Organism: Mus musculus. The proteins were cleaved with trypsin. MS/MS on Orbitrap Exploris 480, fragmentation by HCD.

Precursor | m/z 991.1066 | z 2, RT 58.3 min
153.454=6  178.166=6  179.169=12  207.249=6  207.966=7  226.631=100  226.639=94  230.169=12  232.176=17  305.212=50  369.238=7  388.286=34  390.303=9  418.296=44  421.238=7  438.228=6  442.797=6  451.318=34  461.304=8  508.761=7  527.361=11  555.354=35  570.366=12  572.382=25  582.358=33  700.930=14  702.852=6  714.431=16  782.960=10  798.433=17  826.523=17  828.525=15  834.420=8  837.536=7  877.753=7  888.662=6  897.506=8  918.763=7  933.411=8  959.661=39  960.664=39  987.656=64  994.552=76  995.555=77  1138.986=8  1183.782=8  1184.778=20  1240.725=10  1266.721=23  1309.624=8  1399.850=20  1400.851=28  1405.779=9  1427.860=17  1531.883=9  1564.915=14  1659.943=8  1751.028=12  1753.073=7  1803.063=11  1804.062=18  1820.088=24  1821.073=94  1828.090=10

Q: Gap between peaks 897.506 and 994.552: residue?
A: A gap of 97.046 fits proline (P), residue mass 97.053.

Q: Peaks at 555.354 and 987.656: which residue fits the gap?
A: It works out to 432.302, which fits lysine (K) with a TMTpro tag (residue mass 432.302).

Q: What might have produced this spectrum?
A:
#1 (+304.21)-LHK(+304.21)PVTDMK(+304.21) (prob. 0.99)

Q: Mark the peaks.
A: 995.555 -> y6+ M+1, 994.552 -> y6+, 987.656 -> b3+, 305.212 -> cleaved tag, 418.296 -> b1+, 960.664 -> a3+ M+1, 959.661 -> a3+, 555.354 -> b2+, 451.318 -> y1+, 582.358 -> y2+, 1400.851 -> b7+ M+1, 1399.850 -> b7+, 798.433 -> y4+, 527.361 -> a2+, 390.303 -> a1+, 897.506 -> y5+, 1183.782 -> b5+